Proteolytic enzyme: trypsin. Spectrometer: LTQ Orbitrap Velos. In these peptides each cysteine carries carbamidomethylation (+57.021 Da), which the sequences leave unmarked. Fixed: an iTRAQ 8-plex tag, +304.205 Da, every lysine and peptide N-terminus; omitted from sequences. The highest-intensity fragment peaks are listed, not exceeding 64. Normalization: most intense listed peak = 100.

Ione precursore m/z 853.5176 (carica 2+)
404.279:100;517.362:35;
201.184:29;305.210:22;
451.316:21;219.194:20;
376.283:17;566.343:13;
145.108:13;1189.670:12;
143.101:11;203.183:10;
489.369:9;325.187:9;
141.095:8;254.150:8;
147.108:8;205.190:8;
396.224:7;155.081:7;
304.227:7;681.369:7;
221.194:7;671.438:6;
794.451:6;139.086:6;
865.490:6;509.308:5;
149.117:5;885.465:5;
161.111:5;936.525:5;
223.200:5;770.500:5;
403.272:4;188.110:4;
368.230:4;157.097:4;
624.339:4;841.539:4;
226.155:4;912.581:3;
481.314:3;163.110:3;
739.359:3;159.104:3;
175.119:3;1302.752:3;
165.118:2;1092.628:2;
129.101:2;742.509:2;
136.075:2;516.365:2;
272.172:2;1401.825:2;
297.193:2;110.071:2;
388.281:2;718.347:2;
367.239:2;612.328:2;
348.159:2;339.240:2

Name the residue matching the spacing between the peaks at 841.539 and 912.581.
Taking the difference yields 71.042, in agreement with alanine (A), residue mass 71.037.

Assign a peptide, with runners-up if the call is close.
VLPGVAALN[Deamidated]DK
Conf.: high
Other contenders: none

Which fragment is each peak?
404.279 (b1); 517.362 (b2); 305.210 (whole tag); 451.316 (y1); 376.283 (a1); 566.343 (y2); 1189.670 (y9); 489.369 (a2); 325.187 (internal-PGVA); 254.150 (internal-PGV); 396.224 (internal-PGVAA); 155.081 (internal-PG); 681.369 (y3); 671.438 (b4); 794.451 (y4); 865.490 (y5); 509.308 (internal-PGVAAL); 936.525 (y6); 770.500 (b5); 157.097 (internal-GV); 841.539 (b6); 912.581 (b7); 1302.752 (y10); 129.101 (internal-GV-CO); 742.509 (a5)

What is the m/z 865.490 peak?
The signal at m/z 865.490 is annotated y5: the last 5 residues (ALNDK), charge 1+.

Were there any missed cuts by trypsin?
No, none.

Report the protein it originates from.
Phosphoglycerate kinase (PGK1, Q9M7P7), residues 431 to 441.

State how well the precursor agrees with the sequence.
The computed m/z is 853.5190; the error is therefore -1.7 ppm.